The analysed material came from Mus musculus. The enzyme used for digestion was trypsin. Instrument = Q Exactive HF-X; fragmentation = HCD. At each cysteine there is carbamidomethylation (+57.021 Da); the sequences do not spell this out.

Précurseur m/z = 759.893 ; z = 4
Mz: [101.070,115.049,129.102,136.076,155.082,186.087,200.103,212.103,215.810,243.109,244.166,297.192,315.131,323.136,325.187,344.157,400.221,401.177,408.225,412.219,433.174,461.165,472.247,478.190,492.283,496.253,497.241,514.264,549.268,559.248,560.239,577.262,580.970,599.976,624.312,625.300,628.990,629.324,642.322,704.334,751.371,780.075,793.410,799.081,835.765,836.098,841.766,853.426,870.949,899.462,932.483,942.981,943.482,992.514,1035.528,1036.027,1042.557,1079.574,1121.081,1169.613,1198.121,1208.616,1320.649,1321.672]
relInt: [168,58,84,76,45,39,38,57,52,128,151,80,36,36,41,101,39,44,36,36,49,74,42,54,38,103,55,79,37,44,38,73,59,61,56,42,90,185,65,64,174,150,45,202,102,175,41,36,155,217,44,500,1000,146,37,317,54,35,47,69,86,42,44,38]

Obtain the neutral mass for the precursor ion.
That works out to 3035.543 Da: (m/z − 1.00728) × 4.

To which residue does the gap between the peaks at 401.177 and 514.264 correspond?
The match is leucine or isoleucine (L/I): gap 113.087, residue mass 113.084.

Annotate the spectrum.
101.070 imm Q; 115.049 b2; 129.102 y1-H2O; 155.082 internal GP; 186.087 internal GQ; 212.103 internal GPG; 243.109 b3; 244.166 y2; 325.187 internal GPGL; 344.157 b4; 400.221 internal QTGL; 401.177 b5; 492.283 y4; 496.253 b6-H2O; 497.241 b6-NH3; 514.264 b6; 580.970 y16+++; 599.976 y17+++; 624.312 b7-H2O; 625.300 b7-NH3; 628.990 y18+++; 629.324 y18+++ isotope; 642.322 b7; 780.075 y23+++; 799.081 y24+++; 841.766 y25+++; 870.949 y16++; 899.462 y17++; 942.981 y18++; 992.514 y19++; 1035.528 b12-H2O; 1036.027 y20++; 1079.574 y10; 1121.081 y22++; 1169.613 y23++; 1198.121 y24++; 1208.616 y11

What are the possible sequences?
GGQTGLQGPGLSVSGPQGHLESESGKVTFPK
Chance of being right: 0.99
Probable second peptide in the scan: QADYVPSDQDLLR [z=2] - 200.103 b2; 315.131 b3; 577.262 b5; 943.482 y8; 1042.557 y9; 1320.649 y11